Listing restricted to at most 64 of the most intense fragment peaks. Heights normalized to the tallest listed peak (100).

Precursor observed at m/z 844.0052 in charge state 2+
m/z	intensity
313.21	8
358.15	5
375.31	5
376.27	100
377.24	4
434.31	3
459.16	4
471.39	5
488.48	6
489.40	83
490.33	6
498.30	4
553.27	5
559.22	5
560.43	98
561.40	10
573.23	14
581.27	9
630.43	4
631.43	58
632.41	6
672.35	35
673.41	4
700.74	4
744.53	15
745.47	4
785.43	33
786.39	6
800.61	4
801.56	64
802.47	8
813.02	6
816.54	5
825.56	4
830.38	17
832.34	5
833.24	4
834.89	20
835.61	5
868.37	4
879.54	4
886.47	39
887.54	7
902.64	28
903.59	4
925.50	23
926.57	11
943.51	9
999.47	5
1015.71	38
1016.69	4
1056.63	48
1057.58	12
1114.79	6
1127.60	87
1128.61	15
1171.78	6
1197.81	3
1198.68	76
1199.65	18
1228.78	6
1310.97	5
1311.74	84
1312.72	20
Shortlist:
* (ac)-MIATGGVITGLAALK(tmt) | almost certain, 99%
Theoretical neutral mass: 1685.9953 Da
Backbone bonds with an ion: 12 of 14
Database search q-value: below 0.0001
Protein: Transmembrane protein 200A (TMEM200A, Q86VY9)
Location: 1-15
Species: Homo sapiens
Peak labels: 376.27: y1, 489.40: y2, 560.43: y3, 631.43: y4, 744.53: y5, 801.56: y6, 902.64: y7, 1015.71: y8, 1114.79: y9, 1171.78: y10, 1228.78: y11, 358.15: b3, 459.16: b4, 573.23: b6, 672.35: b7, 785.43: b8, 886.47: b9, 943.51: b10, 1056.63: b11, 1127.60: b12, 1198.68: b13, 1311.74: b14, 471.39: y2-H2O, 498.30: b5-H2O, 868.37: b9-H2O, 925.50: b10-H2O, 834.89: prec-H2O(2+), 377.24: y1 isotope, 490.33: y2 isotope, 561.40: y3 isotope, 632.41: y4 isotope, 673.41: b7 isotope, 745.47: y5 isotope, 786.39: b8 isotope, 802.47: y6 isotope, 887.54: b9 isotope, 903.59: y7 isotope, 926.57: b10-H2O isotope, 1016.69: y8 isotope, 1057.58: b11 isotope, 1128.61: b12 isotope, 1199.65: b13 isotope, 1312.72: b14 isotope

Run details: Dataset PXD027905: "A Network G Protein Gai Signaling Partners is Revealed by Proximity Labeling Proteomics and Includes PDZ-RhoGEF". Sample: Homo sapiens. The peptides come from proteins digested with trypsin. Mass spectrometer: Orbitrap Fusion. Fragmentation method: CID. Expect fragment mass errors of up to 0.5 m/z.